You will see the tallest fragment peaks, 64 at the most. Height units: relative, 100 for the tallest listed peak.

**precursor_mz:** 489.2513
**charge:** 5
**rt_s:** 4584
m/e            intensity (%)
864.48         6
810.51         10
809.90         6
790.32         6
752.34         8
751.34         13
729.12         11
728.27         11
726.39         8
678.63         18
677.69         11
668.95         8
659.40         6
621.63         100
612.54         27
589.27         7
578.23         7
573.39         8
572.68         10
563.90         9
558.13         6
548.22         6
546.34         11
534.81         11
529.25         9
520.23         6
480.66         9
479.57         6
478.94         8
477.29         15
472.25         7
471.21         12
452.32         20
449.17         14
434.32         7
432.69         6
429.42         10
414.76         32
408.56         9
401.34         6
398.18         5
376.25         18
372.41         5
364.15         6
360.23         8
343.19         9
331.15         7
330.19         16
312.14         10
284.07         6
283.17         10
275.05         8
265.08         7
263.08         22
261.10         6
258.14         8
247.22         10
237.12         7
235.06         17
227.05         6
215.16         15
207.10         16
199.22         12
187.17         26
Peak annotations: 452.32 y(4) | 589.27 y(5) | 726.39 y(6) | 429.42 y(7)²⁺ | 478.94 y(8)²⁺ | 621.63 y(11)²⁺ | 414.76 y(11)³⁺ | 809.90 y(14)²⁺ | 215.16 b(2) | 330.19 b(3) | 477.29 b(4) | 434.32 y(4)-H2O | 659.40 b(6)-H2O | 187.17 a(2)
Likeliest peptide: LTDFLSFYTLPSTVMHHPAHK
Reliability: 99%
Competing matches: none close
Modified residues: none
Elemental formula: C114H168N28O30S
Calculated monoisotopic mass: 2441.2202 Da
Precursor error: -0.0 ppm
Bonds covered: 10 of 20
Species: Mus musculus

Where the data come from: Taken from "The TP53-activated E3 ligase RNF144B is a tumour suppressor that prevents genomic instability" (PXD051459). The sample was obtained from Mus musculus. Digest: trypsin. These are HCD spectra acquired on Orbitrap Eclipse. The fragment scans are low resolution (about ±0.5 m/z).